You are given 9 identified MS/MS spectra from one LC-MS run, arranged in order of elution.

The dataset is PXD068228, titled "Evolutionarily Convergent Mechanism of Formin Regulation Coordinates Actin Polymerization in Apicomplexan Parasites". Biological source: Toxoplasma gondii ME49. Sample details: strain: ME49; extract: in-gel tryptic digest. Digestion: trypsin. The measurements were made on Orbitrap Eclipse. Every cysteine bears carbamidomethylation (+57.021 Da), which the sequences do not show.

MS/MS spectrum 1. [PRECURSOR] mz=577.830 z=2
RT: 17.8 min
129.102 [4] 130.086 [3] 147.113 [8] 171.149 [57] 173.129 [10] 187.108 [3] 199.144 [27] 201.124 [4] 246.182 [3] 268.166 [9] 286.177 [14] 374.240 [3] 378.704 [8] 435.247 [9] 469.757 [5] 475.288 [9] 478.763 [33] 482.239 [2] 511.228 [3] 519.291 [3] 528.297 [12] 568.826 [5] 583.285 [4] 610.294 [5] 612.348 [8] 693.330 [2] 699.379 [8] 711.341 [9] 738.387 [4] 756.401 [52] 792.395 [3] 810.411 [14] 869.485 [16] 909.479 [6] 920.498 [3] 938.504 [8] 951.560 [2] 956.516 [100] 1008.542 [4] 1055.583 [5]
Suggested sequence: VVSLGSHTGAVK
Match confidence: very high
Other contenders: -
PTMs: none
Cleavages seen: 10 of 11
Protein match: Mitotic checkpoint protein, BUB3 family protein (TGME49_245470, A0A125YYJ8)
Fragment matches: 129.102: y1-H2O | 130.086: y1-NH3 | 147.113: y1 | 171.149: a2 | 173.129: internal SL-CO | 187.108: internal VS | 199.144: b2 | 201.124: internal SL | 246.182: y2 | 268.166: b3-H2O | 286.177: b3 | 374.240: y4 | 378.704: y8²⁺ | 435.247: y9²⁺ | 469.757: y10-H2O²⁺ | 475.288: y5 | 478.763: y10²⁺ | 519.291: y11-H2O²⁺ | 528.297: y11²⁺ | 568.826: parent-H2O²⁺ | 612.348: y6 | 699.379: y7 | 738.387: y8-H2O | 756.401: y8 | 869.485: y9 | 909.479: b10 | 938.504: y10-H2O | 956.516: y10 | 1008.542: b11 | 1055.583: y11

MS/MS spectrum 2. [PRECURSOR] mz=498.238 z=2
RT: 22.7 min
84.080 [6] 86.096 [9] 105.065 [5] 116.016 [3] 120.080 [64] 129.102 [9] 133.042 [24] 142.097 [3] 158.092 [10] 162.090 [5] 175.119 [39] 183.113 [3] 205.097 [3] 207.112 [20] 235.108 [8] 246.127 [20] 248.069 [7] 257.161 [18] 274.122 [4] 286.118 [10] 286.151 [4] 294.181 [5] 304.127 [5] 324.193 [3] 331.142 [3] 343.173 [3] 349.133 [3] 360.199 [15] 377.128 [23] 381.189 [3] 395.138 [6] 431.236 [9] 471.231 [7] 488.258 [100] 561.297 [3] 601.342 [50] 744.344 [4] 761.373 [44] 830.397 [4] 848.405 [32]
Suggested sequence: FSCLGAGGAR
Match confidence: very high
Other contenders: -
PTMs: only the fixed ones
Cleavages seen: 7 of 9
Protein match: RNA helicase (DDX3X, A0A125YSI7)
Fragment matches: 86.096: Imm-L/I | 120.080: Imm-F | 133.042: Imm-C(cam) | 158.092: y1-NH3 | 175.119: y1 | 207.112: a2 | 235.108: b2 | 246.127: internal CL-CO | 248.069: internal SC | 274.122: internal CL | 286.151: y3-NH3 | 331.142: internal CLG | 343.173: y4-NH3 | 360.199: y4 | 377.128: b3-H2O | 381.189: y8²⁺ | 395.138: b3 | 431.236: y5 | 471.231: y6-NH3 | 488.258: y6 | 601.342: y7 | 744.344: y8-NH3 | 761.373: y8 | 830.397: y9-H2O | 848.405: y9

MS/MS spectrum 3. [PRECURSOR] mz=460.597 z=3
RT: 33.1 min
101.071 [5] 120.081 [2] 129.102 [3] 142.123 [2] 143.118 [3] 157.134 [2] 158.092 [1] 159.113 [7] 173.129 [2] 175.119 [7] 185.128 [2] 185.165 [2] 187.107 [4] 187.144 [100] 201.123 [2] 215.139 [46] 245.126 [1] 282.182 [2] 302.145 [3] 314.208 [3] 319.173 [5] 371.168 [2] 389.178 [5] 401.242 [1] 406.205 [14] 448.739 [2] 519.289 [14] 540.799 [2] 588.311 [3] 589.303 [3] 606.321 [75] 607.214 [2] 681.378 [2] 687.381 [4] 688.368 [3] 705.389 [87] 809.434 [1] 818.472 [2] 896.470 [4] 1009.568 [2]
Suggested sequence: SVIALSQQQHIR
Match confidence: high
Other contenders: -
PTMs: none
Cleavages seen: 6 of 11
Fragment matches: 101.071: Imm-Q | 158.092: y1-NH3 | 159.113: a2 | 175.119: y1 | 187.107: b2 | 282.182: b3-H2O | 448.739: y7²⁺ | 540.799: y9²⁺ | 681.378: y5 | 809.434: y6 | 896.470: y7
Apparently also in the isolation window: TLVSLSGSR (2+), giving 215.139: b2 | 314.208: b3 | 319.173: y3 | 401.242: b4 | 406.205: y4 | 519.289: y5 | 606.321: y6 | 705.389: y7 | 818.472: y8

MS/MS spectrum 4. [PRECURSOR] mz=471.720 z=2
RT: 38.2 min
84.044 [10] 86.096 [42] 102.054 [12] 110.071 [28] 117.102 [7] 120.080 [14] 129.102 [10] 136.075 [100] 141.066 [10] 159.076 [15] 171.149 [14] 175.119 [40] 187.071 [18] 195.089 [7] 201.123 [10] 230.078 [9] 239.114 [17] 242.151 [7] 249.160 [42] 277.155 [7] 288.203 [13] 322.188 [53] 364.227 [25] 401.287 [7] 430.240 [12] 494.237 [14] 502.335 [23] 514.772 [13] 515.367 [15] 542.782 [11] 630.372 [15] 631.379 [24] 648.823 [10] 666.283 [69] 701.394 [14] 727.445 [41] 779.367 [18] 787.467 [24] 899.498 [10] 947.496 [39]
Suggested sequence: YLGDGDFR
Match confidence: very high
Other contenders: -
PTMs: none
Cleavages seen: 5 of 7
Protein match: HEAT repeat-containing protein (TGME49_229180, A0A125YUH4)
Fragment matches: 86.096: Imm-L/I | 120.080: Imm-F | 136.075: Imm-Y | 175.119: y1 | 230.078: internal GDG | 249.160: a2 | 277.155: b2 | 322.188: y2 | 494.237: y4 | 666.283: y6 | 779.367: y7

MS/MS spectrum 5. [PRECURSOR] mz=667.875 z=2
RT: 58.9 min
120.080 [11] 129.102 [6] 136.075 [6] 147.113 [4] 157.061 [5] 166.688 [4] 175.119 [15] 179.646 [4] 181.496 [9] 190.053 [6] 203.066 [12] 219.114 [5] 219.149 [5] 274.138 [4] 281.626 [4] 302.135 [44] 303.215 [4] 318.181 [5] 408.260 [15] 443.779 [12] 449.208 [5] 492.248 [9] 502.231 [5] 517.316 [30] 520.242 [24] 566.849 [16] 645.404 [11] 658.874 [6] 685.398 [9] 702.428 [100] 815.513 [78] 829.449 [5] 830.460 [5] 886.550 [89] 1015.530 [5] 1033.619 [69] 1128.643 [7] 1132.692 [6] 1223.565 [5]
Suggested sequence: SDVFALGQTLKR
Match confidence: very high
Other contenders: -
PTMs: none
Cleavages seen: 8 of 11
Protein match: Serine/threonine-protein kinase WNG1 (ROP35, A0A7J6K7Y0)
Fragment matches: 120.080: Imm-F | 175.119: y1 | 203.066: b2 | 219.114: internal FA | 274.138: a3 | 302.135: b3 | 303.215: y2 | 318.181: internal VFA | 408.260: y7²⁺ | 443.779: y8²⁺ | 449.208: b4 | 492.248: a5 | 502.231: b5-H2O | 517.316: y9²⁺ | 520.242: b5 | 566.849: y10²⁺ | 645.404: y5 | 658.874: parent-H2O²⁺ | 685.398: y6-NH3 | 702.428: y6 | 815.513: y7 | 886.550: y8 | 1033.619: y9 | 1132.692: y10

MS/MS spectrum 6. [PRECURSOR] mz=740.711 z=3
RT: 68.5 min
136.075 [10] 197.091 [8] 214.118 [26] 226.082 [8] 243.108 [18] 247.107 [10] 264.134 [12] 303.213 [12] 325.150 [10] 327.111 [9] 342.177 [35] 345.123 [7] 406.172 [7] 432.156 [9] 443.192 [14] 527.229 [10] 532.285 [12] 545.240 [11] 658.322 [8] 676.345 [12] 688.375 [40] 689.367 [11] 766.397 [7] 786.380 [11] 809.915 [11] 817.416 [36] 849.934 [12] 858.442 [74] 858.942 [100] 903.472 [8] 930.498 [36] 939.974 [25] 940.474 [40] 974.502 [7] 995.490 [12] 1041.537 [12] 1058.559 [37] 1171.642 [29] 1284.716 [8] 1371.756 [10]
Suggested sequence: VNQYPSCSLLQLEGVNDRK
Match confidence: very high
Other contenders: -
PTMs: only the fixed ones
Cleavages seen: 14 of 18
Protein match: Ribosomal protein RPL35A (RPL35A, A0A125YPQ7)
Fragment matches: 136.075: Imm-Y | 197.091: b2-NH3 | 214.118: b2 | 243.108: internal NQ | 303.213: y2 | 325.150: b3-NH3 | 327.111: internal PSC-H2O | 342.177: b3 | 345.123: internal PSC | 406.172: internal NQY | 432.156: internal PSCS | 532.285: y4 | 545.240: internal PSCSL | 658.322: internal PSCSLL | 688.375: y6 | 766.397: y13²⁺ | 809.915: y14²⁺ | 817.416: y7 | 849.934: y15-NH3²⁺ | 858.442: y15²⁺ | 858.942: y15²⁺+i | 930.498: y8 | 939.974: y16²⁺ | 940.474: y16²⁺+i | 995.490: y17-NH3²⁺ | 1041.537: y9-NH3 | 1058.559: y9 | 1171.642: y10 | 1284.716: y11 | 1371.756: y12

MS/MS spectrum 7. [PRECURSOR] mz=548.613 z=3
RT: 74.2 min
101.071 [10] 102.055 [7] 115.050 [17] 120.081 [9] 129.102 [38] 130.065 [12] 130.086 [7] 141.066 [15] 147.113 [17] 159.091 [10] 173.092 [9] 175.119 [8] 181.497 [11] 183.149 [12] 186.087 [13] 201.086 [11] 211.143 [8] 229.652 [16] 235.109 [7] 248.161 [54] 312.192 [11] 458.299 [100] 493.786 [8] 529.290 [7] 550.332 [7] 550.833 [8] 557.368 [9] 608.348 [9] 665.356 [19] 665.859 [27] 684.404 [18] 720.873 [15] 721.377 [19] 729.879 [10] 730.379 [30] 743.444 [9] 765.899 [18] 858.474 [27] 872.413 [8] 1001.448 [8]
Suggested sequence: GGAEDDLKDWVPITK
Match confidence: very high
Other contenders: -
PTMs: none
Cleavages seen: 11 of 14
Protein match: Small ribosomal subunit protein uS5 (RPS2, A0A125YUG3)
Fragment matches: 102.055: Imm-E | 115.050: b2 | 129.102: y1-H2O | 130.086: y1-NH3 | 147.113: y1 | 159.091: Imm-W | 173.092: internal AE-CO | 183.149: internal PI-CO | 186.087: b3 | 201.086: internal AE | 211.143: internal PI | 229.652: y4²⁺ | 248.161: y2 | 312.192: internal PIT | 458.299: y4 | 493.786: y8²⁺ | 550.332: y9²⁺ | 550.833: y9²⁺+i | 557.368: y5 | 665.356: y11²⁺ | 665.859: y11²⁺+i | 720.873: y12-H2O²⁺ | 721.377: y12-H2O²⁺+i | 729.879: y12²⁺ | 743.444: y6 | 858.474: y7

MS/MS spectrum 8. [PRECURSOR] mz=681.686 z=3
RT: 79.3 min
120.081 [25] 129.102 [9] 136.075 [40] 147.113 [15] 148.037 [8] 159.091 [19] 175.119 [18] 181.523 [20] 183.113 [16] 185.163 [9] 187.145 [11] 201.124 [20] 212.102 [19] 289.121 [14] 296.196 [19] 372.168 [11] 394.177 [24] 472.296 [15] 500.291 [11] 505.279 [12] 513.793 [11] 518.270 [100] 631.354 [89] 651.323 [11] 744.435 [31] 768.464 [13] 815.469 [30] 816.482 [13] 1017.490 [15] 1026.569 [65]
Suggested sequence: VTLWGQGQM(+15.99)PNALLGASQR
Match confidence: very high
Other contenders: -
PTMs: oxidation on M9
Cleavages seen: 9 of 18
Protein match: Transmembrane protein (TGME49_253370, S8GTD8)
Fragment matches: 159.091: Imm-W | 175.119: y1 | 183.113: b2-H2O | 201.124: b2 | 212.102: internal PN | 296.196: b3-H2O | 372.168: internal WGQ | 472.296: a4 | 500.291: b4 | 505.279: y10-NH3²⁺ | 513.793: y10²⁺ | 518.270: y5 | 631.354: y6 | 651.323: y12²⁺ | 744.435: y7 | 815.469: y8 | 1017.490: b9 | 1026.569: y10

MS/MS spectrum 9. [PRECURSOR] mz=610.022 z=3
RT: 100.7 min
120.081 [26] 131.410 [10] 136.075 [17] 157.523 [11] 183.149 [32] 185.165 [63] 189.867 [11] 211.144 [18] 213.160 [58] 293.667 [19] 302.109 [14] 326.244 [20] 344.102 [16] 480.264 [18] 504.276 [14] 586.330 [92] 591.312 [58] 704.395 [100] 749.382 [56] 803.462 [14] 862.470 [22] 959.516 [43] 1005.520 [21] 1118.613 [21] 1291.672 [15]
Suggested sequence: VLLVLETTPLYLDNPK
Match confidence: high
Other contenders: -
PTMs: none
Cleavages seen: 6 of 15
Protein match: Rhoptry neck protein RON3 (RON3, S8EX30)
Fragment matches: 136.075: Imm-Y | 183.149: internal PL-CO | 185.165: a2 | 211.144: internal PL | 213.160: b2 | 293.667: y5²⁺ | 326.244: b3 | 480.264: y8²⁺ | 749.382: y6 | 862.470: y7 | 959.516: y8